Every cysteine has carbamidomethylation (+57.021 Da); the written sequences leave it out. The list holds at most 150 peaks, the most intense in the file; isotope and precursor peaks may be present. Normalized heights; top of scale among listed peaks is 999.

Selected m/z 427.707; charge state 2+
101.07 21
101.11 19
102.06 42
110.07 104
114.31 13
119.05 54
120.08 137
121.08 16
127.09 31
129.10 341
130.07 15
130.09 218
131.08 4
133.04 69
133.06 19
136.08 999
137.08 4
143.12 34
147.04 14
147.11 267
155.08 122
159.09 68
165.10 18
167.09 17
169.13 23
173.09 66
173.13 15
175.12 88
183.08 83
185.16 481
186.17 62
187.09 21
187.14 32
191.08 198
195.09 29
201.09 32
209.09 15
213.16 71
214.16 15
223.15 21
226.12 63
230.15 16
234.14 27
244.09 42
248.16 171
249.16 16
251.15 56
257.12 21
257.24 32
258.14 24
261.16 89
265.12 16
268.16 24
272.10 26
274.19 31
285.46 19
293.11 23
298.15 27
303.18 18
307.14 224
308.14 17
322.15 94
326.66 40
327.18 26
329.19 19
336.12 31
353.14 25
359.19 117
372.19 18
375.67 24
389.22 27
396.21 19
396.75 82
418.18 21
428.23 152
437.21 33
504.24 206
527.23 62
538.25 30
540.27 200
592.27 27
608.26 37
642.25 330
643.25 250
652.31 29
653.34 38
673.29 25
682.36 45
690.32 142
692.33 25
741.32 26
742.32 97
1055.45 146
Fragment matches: 101.11 immonium K, 129.10 y1-H2O, 130.09 y1-NH3, 133.04 immonium C(cam), 136.08 immonium Y, 137.08 immonium Y isotope, 147.11 y1, 185.16 a2, 186.17 a2 isotope, 213.16 b2, 214.16 b2 isotope, 307.14 y2, 308.14 y2 isotope, 336.12 internal DGY, 527.23 y4, 642.25 y5, 643.25 y5 isotope, 741.32 y6
Peptide matches: {"LVDGYCK": 0.98}
Modifications: only the fixed ones | Calculated monoisotopic mass: 853.4004 Da | Cleavages seen: 5 of 6 | Precursor neutral mass: 853.399 Da

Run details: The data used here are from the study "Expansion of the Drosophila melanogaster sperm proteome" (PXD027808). Derived from Drosophila melanogaster. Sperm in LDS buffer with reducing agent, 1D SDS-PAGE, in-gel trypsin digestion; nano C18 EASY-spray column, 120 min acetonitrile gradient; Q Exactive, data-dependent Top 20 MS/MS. The sample: strain: w1118; material: sperm from seminal vesicles; time: 7 days old; medium: cornmeal medium. The enzyme used for digestion was trypsin. The peptides were measured on Q Exactive.